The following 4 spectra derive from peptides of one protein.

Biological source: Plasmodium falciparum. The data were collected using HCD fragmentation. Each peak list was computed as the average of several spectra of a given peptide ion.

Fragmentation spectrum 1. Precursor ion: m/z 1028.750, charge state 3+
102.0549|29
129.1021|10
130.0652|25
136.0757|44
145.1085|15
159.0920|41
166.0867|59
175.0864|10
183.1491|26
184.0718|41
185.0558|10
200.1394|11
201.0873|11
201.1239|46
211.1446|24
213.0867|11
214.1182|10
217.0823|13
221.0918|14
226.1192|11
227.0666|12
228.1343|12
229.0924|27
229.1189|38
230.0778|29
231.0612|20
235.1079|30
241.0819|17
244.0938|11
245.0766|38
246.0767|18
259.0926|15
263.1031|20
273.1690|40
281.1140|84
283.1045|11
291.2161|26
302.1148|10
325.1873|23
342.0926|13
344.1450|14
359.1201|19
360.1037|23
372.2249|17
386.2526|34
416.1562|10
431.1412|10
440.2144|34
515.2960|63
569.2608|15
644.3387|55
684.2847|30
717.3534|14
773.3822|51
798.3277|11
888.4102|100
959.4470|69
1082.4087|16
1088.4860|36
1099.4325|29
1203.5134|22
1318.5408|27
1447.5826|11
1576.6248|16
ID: (+144.10)-QIEEEDAEDDEEPLNDEDNW(+15.99)DIDF [very strong]
Peak annotations:
- 166.0867: y(1)
- 281.1140: y(2)
- 273.1690: b(1)
- 386.2526: b(2)
- 515.2960: b(3)
- 644.3387: b(4)
- 773.3822: b(5)
- 888.4102: b(6)
- 959.4470: b(7)
- 1088.4860: b(8)
- 1203.5134: b(9)
- 1318.5408: b(10)
- 1447.5826: b(11)
- 1576.6248: b(12)
- 263.1031: y(2)-H2O
- 183.1491: internal PL-CO
- 200.1394: internal LN-CO
- 201.0873: internal AE
- 201.1239: internal DI-CO
- 211.1446: internal PL
- 217.0823: internal ED-CO
- 227.0666: internal ED-H2O
- 228.1343: internal LN
- 229.1189: internal DI
- 230.0778: internal ND
- 231.0612: internal DD
- 241.0819: internal EE-H2O
- 245.0766: internal ED
- 259.0926: internal EE
- 325.1873: internal PLN
- 342.0926: internal EDD-H2O
- 344.1450: internal DID
- 359.1201: internal NDE
- 360.1037: internal EDD
- 431.1412: internal DAED
- 440.2144: internal PLND
- 569.2608: internal PLNDE
- 684.2847: internal PLNDED
- 102.0549: E immonium
- 159.0920: W immonium
- 145.1085: cleaved tag

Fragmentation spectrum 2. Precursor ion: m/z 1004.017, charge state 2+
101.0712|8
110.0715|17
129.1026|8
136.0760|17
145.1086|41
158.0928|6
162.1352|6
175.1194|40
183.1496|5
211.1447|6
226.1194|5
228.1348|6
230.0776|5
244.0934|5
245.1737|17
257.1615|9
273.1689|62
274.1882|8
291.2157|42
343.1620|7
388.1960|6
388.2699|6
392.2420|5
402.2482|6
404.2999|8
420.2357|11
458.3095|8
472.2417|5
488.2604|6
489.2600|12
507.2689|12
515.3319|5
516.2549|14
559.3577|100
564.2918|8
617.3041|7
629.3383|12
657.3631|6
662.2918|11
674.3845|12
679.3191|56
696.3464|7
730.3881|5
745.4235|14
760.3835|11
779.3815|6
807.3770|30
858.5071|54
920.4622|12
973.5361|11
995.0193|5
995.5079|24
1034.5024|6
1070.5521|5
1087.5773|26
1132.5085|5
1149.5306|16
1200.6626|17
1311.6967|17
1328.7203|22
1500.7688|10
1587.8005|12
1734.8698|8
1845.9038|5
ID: (+144.10)-QFSGDQLNDLADTAIVR [very strong]
Peak annotations:
- 175.1194: y(1)
- 274.1882: y(2)
- 458.3095: y(4)
- 559.3577: y(5)
- 674.3845: y(6)
- 745.4235: y(7)
- 858.5071: y(8)
- 973.5361: y(9)
- 1087.5773: y(10)
- 1200.6626: y(11)
- 1328.7203: y(12)
- 1500.7688: y(14)
- 1587.8005: y(15)
- 1734.8698: y(16)
- 273.1689: b(1)
- 420.2357: b(2)
- 507.2689: b(3)
- 564.2918: b(4)
- 679.3191: b(5)
- 807.3770: b(6)
- 920.4622: b(7)
- 1034.5024: b(8)
- 1149.5306: b(9)
- 158.0928: y(1)-NH3
- 257.1615: y(2)-NH3
- 657.3631: y(6)-NH3
- 1070.5521: y(10)-NH3
- 1311.6967: y(12)-NH3
- 489.2600: b(3)-H2O
- 662.2918: b(5)-NH3
- 1132.5085: b(9)-NH3
- 245.1737: a(1)
- 392.2420: a(2)
- 779.3815: a(6)
- 995.0193: parent-H2O++
- 995.5079: parent-NH3++
- 228.1348: internal LN
- 230.0776: internal ND
- 244.0934: internal DQ
- 343.1620: internal LND
- 101.0712: Q immonium
- 145.1086: cleaved tag

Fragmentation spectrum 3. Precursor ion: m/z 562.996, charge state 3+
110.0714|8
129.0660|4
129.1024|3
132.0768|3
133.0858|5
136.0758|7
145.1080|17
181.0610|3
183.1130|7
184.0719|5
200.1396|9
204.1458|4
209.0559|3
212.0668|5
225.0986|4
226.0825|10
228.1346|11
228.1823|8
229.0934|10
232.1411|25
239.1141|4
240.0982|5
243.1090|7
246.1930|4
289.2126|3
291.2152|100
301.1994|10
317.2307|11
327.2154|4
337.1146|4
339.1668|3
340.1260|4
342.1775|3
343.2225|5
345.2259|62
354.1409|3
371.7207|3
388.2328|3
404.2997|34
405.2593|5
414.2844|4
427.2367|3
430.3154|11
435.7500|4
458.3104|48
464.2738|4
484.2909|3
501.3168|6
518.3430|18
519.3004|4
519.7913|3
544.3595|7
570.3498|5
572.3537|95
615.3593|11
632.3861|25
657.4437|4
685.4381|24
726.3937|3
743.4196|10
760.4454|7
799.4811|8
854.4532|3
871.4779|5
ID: (+144.10)-SIINLNQQNNIK(+144.10) [very strong]
Peak annotations:
- 291.2152: y(1)
- 404.2997: y(2)
- 518.3430: y(3)
- 632.3861: y(4)
- 760.4454: y(5)
- 232.1411: b(1)
- 345.2259: b(2)
- 458.3104: b(3)
- 572.3537: b(4)
- 685.4381: b(5)
- 799.4811: b(6)
- 501.3168: y(3)-NH3
- 743.4196: y(5)-NH3
- 871.4779: y(6)-NH3
- 327.2154: b(2)-H2O
- 204.1458: a(1)
- 317.2307: a(2)
- 430.3154: a(3)
- 544.3595: a(4)
- 657.4437: a(5)
- 200.1396: internal IN-CO
- 228.1346: internal IN
- 229.0934: internal NN
- 243.1090: internal NQ
- 342.1775: internal NLN
- 145.1080: cleaved tag

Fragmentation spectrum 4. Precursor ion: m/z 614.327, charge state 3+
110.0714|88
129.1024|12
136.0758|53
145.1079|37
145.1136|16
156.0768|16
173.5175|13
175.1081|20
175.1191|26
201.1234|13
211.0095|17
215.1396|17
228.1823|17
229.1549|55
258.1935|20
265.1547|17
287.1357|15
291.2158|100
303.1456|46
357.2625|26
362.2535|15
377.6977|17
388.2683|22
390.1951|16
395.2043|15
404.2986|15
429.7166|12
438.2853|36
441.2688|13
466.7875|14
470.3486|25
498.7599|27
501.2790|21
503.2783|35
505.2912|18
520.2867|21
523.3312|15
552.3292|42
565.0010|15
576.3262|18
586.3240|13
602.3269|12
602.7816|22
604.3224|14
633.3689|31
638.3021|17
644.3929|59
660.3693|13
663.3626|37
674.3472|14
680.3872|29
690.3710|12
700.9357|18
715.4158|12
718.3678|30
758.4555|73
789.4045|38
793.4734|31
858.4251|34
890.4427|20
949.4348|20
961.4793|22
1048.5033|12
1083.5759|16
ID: (+144.10)-NMITNAC(+57.02)VIQNFK(+144.10) [very strong]
Peak annotations:
- 291.2158: y(1)
- 438.2853: y(2)
- 552.3292: y(3)
- 680.3872: y(4)
- 793.4734: y(5)
- 390.1951: b(2)
- 503.2783: b(3)
- 604.3224: b(4)
- 718.3678: b(5)
- 789.4045: b(6)
- 949.4348: b(7)
- 1048.5033: b(8)
- 663.3626: y(4)-NH3
- 586.3240: b(4)-H2O
- 576.3262: a(4)
- 690.3710: a(5)
- 287.1357: internal TNA
- 145.1079: cleaved tag

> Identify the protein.
cGMP-dependent protein kinase (PKG, Q8I719).

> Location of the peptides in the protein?
NMITNACVIQNFK (186-198), QFSGDQLNDLADTAIVR (298-314), SIINLNQQNNIK (576-587), QIEEEDAEDDEEPLNDEDNWDIDF (830-853).

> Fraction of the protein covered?
They account for 66 of the protein's 853 residues (8%).